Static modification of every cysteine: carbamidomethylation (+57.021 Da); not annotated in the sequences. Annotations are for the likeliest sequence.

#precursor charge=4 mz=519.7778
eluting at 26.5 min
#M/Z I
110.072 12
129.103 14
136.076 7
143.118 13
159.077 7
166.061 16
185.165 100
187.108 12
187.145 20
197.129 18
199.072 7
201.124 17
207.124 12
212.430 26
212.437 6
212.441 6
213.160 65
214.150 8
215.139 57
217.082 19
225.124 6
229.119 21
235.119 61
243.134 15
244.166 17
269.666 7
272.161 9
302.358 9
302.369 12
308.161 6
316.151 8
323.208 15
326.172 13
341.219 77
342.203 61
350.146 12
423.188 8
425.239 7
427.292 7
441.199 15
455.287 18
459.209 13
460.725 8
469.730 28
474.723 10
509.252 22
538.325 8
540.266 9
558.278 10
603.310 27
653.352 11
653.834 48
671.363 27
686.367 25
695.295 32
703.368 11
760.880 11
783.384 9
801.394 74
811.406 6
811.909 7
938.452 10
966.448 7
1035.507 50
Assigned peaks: a_2 = 185.17 | y_3 = 341.22 | y_7 = 801.39 | b_2 = 213.16 | internal PH = 235.12 | b_3 = 342.20 | internal IT = 215.14 | y_9 = 1035.51 | y_12 2+ = 653.83 | internal PHN[Deamidated]GCK = 695.30 | y_8 2+ = 469.73 | b_6 = 671.36 | y_11 2+ = 603.31 | y_6 = 686.37 | internal VE = 229.12 | internal IT-CO = 187.15 | internal TD = 217.08 | internal IT-H2O = 197.13 | b_4 = 455.29 | internal VT = 201.12 | y_2 = 244.17 | y_3-H2O = 323.21 | internal EI = 243.13 | y_1-H2O = 129.10 | internal EITD = 459.21 | internal PH-CO = 207.12 | imm(H) = 110.07 | internal PHN[Deamidated] = 350.15 | b_6-H2O = 653.35 | y_13 2+ = 703.37 | y_14 2+ = 760.88 | y_8 = 938.45 | internal TGI = 272.16 | b_5-H2O = 538.33 | internal TDV = 316.15 | internal TG = 159.08 | y_15 2+ iso1 = 811.91 | a_4 = 427.29 | internal TD-H2O = 199.07 | y_15 2+ = 811.41 | internal EI-H2O = 225.12
Candidate peptides:
1. IVEITDVTGIPHN[Deamidated]GCKPPK, high, 99%
Chemical formula: C91H150N24O29S; Calculated monoisotopic mass: 2075.0721 Da; Mass error: +4.8 ppm; Intensity explained: 81%; Bonds covered: 13 of 18; Species: Legionella pneumophila; Residues the ladder does not order: I1-V2, G9-I10, G14-K16, P18-K19

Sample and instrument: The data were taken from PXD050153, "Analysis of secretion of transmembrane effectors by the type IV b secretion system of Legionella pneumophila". The sample was prepared from Legionella pneumophila. The digestion used trypsin. Run on Q Exactive, fragmented with HCD.